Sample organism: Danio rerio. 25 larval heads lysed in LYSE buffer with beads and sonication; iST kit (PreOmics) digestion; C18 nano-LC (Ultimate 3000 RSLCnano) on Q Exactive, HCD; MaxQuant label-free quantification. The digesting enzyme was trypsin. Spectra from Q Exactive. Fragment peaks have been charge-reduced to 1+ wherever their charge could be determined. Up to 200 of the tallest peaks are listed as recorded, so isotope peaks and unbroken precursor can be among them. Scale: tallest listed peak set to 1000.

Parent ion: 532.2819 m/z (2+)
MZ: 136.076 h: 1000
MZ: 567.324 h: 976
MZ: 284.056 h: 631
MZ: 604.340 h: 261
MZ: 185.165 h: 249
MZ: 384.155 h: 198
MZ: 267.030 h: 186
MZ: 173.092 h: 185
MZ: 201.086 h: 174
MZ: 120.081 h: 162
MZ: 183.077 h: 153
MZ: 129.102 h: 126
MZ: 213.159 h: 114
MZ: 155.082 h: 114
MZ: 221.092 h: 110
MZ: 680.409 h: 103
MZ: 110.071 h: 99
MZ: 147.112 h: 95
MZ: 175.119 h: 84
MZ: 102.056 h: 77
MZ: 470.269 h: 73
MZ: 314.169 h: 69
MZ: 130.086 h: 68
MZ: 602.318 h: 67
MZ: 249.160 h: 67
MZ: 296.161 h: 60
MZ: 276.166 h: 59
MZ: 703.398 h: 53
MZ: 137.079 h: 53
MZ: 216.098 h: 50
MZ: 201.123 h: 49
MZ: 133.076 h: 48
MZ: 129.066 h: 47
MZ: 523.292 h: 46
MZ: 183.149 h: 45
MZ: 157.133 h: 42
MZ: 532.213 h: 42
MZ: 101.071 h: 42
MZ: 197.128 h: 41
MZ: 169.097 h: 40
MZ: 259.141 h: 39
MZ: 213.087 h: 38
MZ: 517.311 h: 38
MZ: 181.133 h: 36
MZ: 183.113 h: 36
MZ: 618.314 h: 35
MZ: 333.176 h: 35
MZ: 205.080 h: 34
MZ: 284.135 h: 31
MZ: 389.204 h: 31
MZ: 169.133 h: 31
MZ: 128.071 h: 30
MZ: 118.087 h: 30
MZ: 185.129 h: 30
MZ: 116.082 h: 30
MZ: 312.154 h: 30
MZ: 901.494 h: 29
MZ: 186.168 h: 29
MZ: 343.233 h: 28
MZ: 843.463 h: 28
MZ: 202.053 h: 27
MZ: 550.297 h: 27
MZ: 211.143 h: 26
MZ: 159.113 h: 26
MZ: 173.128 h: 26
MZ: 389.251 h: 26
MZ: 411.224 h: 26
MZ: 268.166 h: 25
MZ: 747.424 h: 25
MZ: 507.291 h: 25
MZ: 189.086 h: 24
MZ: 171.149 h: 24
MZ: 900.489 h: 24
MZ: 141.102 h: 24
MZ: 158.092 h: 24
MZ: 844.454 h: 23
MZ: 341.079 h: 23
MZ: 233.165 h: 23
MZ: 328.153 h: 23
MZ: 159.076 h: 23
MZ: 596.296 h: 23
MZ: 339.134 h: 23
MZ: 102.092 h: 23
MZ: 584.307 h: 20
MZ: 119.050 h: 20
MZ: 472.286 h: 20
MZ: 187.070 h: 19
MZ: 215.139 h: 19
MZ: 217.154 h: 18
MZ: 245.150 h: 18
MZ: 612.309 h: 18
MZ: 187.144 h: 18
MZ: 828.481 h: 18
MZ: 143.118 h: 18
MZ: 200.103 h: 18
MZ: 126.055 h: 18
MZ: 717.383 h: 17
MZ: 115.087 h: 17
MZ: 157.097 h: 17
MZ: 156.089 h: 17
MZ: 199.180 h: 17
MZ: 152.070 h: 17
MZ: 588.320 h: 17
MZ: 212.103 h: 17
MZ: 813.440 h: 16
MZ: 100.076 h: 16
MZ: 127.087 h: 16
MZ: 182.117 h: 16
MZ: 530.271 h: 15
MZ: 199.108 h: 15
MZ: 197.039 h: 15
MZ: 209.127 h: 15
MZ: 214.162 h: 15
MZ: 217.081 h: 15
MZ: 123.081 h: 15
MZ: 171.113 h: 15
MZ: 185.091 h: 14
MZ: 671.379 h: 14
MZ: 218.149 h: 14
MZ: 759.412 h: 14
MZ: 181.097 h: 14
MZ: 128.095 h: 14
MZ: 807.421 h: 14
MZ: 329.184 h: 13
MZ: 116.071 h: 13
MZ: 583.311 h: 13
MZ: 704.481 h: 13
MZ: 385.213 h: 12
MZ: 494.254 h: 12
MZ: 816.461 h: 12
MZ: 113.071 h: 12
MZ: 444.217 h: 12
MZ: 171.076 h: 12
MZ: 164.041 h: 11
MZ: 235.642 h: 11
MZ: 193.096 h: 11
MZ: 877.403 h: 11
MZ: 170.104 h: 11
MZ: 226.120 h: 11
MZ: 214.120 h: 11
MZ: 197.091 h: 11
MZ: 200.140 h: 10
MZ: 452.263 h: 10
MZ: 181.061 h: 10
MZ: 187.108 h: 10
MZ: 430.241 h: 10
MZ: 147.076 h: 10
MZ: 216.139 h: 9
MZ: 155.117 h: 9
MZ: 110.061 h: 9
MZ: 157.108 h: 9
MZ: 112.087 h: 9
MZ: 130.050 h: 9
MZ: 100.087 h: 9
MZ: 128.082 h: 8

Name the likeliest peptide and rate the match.
- YGYLPPTPR: 98%

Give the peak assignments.
112.087 → imm R-NH3
136.076 → imm Y
137.079 → imm Y M+1
157.108 → y1-H2O
158.092 → y1-NH3
175.119 → y1
193.096 → a2
221.092 → b2
235.642 → y4 2+
296.161 → int. PPT
384.155 → b3
452.263 → y4-H2O
470.269 → y4
550.297 → y5-NH3
567.324 → y5
680.409 → y6
843.463 → y7
900.489 → y8

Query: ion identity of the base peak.
Peak at m/z 136.076, assigned imm Y: the immonium ion of tyrosine.